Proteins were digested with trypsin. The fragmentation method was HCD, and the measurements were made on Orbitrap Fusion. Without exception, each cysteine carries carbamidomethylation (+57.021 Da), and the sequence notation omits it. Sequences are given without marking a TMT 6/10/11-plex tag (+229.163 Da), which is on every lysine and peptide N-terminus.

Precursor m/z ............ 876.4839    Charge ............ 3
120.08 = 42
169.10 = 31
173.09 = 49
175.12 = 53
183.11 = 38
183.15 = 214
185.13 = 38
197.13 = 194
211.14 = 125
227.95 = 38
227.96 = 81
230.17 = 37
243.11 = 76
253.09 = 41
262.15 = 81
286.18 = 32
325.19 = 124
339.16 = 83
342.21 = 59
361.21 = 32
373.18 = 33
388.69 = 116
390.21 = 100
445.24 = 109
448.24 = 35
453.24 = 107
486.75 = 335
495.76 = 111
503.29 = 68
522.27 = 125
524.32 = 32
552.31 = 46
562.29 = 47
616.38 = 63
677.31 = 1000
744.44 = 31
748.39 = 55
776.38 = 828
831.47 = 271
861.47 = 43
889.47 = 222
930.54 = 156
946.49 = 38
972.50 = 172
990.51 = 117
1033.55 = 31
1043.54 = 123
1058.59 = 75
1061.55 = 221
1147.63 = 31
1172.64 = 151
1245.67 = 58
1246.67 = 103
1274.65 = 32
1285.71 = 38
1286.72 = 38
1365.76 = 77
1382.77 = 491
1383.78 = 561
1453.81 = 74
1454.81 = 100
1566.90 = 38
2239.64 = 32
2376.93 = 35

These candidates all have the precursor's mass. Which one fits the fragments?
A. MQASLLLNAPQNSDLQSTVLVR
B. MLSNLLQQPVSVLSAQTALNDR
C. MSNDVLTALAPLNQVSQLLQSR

The answer is MSNDVLTALAPLNQVSQLLQSR, option C. b and y ion matches: 2 for A, 3 for B and 23 for C.

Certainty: confident, 99%
Peak labels: 677.31 = b(4) | 776.38 = b(5) | 1383.78 = y(12)+i | 1382.77 = y(12) | 831.47 = y(7) | 889.47 = b(6) | 1061.55 = b(8) | 183.15 = internal PL-28 | 972.50 = b(7)-18 | 930.54 = y(8) | 1172.64 = y(10) | 211.14 = internal PL | 325.19 = internal PLN | 1043.54 = b(8)-18 | 990.51 = b(7) | 453.24 = internal PLNQ | 390.21 = y(3) | 1454.81 = y(13)+i | 262.15 = y(2) | 1365.76 = y(12)-17 | 243.11 = internal NQ | 1058.59 = y(9) | 1453.81 = y(13) | 503.29 = y(4) | 616.38 = y(5) | 1245.67 = b(10) | 748.39 = a(5) | 175.12 = y(1) | 173.09 = internal TA | 562.29 = b(3) | 552.31 = internal PLNQV | 861.47 = a(6) | 185.13 = internal AL | 1286.72 = y(11)+i | 1566.90 = y(14) | 1285.71 = y(11) | 230.17 = cleaved tag | 448.24 = b(2) | 373.18 = y(3)-17 | 286.18 = internal LTA | 361.21 = b(1) | 744.44 = y(6) | 169.10 = internal AP | 1033.55 = a(8)